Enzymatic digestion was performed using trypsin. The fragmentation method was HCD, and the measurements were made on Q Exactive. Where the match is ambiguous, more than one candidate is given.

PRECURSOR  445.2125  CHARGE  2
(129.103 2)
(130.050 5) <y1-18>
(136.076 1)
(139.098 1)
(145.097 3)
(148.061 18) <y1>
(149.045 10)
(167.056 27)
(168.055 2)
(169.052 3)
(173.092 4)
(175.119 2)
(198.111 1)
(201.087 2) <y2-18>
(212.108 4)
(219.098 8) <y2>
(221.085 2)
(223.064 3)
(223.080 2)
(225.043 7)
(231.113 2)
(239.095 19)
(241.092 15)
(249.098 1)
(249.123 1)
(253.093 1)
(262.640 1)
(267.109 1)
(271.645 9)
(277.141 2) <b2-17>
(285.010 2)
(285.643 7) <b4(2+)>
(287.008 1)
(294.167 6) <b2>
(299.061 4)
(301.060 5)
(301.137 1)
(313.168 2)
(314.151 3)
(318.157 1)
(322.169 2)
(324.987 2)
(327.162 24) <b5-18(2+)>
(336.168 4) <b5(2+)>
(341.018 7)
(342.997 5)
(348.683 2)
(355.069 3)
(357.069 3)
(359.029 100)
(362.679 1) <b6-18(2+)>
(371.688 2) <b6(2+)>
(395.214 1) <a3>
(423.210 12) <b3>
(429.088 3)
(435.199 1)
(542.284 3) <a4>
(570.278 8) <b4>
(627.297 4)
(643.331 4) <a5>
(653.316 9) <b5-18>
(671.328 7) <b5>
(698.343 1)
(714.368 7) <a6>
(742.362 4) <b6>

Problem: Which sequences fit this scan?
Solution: RHEFTAE [fairly confident]

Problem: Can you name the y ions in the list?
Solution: y1 and y2.

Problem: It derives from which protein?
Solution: Beta-crystallin A4 (CRYBA4, P53673), residues 26 to 32.